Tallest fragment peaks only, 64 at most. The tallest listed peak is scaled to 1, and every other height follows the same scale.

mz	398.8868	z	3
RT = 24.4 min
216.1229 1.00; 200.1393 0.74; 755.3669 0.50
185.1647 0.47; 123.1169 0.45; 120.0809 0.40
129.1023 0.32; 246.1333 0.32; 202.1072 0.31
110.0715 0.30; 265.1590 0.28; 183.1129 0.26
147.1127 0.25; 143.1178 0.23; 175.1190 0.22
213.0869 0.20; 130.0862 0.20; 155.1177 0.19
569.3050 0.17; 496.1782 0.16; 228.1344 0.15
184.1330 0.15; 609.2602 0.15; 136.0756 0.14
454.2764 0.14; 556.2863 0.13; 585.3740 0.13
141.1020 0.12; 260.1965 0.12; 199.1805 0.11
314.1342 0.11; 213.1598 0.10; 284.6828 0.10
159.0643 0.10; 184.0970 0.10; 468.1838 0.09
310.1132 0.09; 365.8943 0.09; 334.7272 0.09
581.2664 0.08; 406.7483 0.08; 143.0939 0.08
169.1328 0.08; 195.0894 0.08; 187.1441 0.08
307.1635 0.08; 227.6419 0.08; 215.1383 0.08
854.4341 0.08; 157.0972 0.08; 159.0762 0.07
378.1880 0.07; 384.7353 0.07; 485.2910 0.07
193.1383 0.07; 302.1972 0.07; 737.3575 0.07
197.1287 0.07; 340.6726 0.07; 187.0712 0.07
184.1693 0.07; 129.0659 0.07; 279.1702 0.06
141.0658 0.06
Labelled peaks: {"imm(H)": 110.0715, "y1-H2O": 129.1023, "y1-NH3": 130.0862, "y1": 147.1127, "a2": 200.1393, "y4(2+)": 227.6419, "b2": 228.1344, "y2": 260.1965, "internal DGH": 310.1132, "y6-H2O(2+)": 340.6726, "y7(2+)": 378.1880, "y4": 454.2764, "y5": 569.3050, "y7-H2O": 737.3575, "y7": 755.3669, "y8": 854.4341}
Plausible peptides:
* NLLVGEDGHIK - 0.99
PTMs: none | Molecular formula: C52H87N15O17 | Calculated mass: 1193.6404 Da | Mass error: -1.6 ppm | Bonds covered: 7 of 10 | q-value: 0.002 | Observed mass: 1193.639 Da | Cleavage: one end was not made by the enzyme | Order not shown by the fragments: N1-L2, G5-E6, G8-H9

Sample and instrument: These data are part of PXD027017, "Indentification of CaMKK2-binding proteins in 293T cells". The sample was sourced from Homo sapiens. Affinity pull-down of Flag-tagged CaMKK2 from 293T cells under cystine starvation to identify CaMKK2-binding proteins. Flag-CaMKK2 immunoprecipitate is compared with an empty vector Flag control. The sample: strain: HEK293T; material: cells; genotype: overexpression of Flag-CaMKK2; treatment: pull-down with bait Flag-CaMKK2; extract: anti-Flag immunoprecipitate. The peptides result from digestion with trypsin. Instrument and fragmentation method: Q Exactive, HCD.